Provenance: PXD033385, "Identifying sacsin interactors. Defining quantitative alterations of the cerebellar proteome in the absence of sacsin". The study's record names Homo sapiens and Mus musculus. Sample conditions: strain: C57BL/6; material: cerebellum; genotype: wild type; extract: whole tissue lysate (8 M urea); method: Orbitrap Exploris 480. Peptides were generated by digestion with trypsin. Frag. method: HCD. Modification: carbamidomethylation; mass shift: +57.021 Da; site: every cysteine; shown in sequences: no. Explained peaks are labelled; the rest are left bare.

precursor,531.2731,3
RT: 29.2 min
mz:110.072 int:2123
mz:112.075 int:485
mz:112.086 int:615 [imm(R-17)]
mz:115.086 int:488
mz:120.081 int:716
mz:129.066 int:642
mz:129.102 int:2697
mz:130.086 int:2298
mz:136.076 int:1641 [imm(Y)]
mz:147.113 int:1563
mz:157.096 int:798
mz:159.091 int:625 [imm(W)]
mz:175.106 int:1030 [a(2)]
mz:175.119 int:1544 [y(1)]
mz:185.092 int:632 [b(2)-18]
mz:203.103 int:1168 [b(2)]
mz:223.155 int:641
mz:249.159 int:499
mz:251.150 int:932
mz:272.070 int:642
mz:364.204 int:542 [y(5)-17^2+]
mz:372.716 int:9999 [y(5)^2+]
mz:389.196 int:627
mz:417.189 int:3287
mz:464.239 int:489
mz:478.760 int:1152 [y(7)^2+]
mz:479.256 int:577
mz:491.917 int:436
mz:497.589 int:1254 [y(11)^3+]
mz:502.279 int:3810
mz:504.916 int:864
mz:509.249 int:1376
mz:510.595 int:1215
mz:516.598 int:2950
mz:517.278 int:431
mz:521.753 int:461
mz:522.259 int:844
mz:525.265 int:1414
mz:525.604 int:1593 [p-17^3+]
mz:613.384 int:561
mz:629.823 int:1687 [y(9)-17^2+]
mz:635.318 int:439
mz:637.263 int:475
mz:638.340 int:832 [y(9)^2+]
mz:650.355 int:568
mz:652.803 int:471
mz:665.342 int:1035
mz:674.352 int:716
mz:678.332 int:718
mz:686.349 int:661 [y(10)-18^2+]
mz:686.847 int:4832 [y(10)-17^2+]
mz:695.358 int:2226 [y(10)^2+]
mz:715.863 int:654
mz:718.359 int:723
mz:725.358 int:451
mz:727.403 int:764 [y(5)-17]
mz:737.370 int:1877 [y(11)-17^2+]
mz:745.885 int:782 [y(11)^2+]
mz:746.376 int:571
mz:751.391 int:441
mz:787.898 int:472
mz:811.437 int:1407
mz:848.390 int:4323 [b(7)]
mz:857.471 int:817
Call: TTNYRPDWNRLR
Estimated probability: 99%
Close rivals: none in contention
PTMs: none | Theoretical neutral mass: 1590.8015 Da | Precursor mass error: -2.5 ppm | Intensity explained: 48% | Protein: Selenoprotein M (Selenom, Q8VHC3) | Protein's organism: Mus musculus